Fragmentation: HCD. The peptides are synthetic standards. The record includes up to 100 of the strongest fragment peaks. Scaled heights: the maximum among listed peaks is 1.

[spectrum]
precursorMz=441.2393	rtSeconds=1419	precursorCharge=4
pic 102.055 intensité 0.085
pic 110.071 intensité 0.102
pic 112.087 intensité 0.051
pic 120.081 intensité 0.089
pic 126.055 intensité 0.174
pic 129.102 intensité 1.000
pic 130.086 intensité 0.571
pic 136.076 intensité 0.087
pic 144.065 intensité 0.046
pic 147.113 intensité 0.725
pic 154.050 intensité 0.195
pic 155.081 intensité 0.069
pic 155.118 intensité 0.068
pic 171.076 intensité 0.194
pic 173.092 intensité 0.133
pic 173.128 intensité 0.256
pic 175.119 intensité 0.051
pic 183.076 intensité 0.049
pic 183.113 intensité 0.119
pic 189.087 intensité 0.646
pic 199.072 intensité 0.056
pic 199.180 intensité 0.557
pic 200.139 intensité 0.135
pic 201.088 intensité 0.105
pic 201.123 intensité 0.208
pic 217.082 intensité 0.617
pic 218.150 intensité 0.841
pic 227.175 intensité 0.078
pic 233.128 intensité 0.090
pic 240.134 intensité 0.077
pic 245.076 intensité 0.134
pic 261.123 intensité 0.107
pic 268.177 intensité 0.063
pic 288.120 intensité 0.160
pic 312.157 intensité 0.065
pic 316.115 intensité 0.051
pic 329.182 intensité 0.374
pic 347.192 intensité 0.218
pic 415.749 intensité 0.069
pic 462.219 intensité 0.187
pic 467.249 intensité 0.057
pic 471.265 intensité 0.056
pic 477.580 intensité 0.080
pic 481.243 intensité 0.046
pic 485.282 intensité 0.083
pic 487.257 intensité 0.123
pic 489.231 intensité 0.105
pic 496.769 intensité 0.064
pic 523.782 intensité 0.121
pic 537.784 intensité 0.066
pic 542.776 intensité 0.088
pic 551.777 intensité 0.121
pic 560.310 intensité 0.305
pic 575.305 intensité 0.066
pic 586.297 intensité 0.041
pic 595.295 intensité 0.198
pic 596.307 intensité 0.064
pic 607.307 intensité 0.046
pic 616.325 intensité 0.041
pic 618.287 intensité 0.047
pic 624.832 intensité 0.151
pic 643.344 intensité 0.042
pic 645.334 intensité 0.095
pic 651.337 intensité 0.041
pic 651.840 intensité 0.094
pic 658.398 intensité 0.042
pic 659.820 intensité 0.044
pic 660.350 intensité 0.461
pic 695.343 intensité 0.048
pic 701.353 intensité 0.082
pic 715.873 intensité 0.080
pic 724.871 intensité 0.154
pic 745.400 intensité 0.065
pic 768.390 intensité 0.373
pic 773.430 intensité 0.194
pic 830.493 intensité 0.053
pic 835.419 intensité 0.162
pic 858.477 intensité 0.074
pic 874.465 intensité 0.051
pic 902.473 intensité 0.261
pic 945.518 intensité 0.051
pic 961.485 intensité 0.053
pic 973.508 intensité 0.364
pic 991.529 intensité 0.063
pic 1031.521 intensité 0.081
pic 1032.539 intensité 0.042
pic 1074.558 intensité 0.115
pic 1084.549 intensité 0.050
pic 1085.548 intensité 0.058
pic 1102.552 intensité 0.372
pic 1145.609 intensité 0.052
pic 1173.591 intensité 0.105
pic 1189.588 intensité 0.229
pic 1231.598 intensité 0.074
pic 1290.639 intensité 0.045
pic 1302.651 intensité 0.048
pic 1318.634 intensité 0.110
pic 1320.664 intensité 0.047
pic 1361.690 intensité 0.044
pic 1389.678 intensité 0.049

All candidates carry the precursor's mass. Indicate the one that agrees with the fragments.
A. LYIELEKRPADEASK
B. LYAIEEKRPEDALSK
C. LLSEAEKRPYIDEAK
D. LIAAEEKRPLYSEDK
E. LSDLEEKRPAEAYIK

C; LLSEAEKRPYIDEAK.

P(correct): 99%
Interpreted peaks: 147.113 y1, 218.150 y2, 347.192 y3, 462.219 y4, 575.305 y5, 835.419 y7, 991.529 y8, 560.310 y9++, 624.832 y10++, 660.350 y11++, 724.871 y12++, 768.390 y13++, 227.175 b2, 129.102 y1-H2O, 130.086 y1-NH3, 200.139 y2-H2O, 201.123 y2-NH3, 329.182 y3-H2O, 973.508 y8-H2O, 487.257 y8-H2O++, 616.325 y10-NH3++, 651.840 y11-NH3++, 715.873 y12-H2O++, 199.180 a2, 173.092 int EA-CO, 183.076 int EA-H2O, 189.087 int SE-CO, 199.072 int SE-H2O, 201.088 int EA, 217.082 int SE, 233.128 int PY-CO, 245.076 int DE, 261.123 int PY, 288.120 int SEA, 316.115 int DEA, 485.282 int AEKR, 489.231 int PYID, 102.055 Imm-E, 112.087 Imm-R-NH3, 136.076 Imm-Y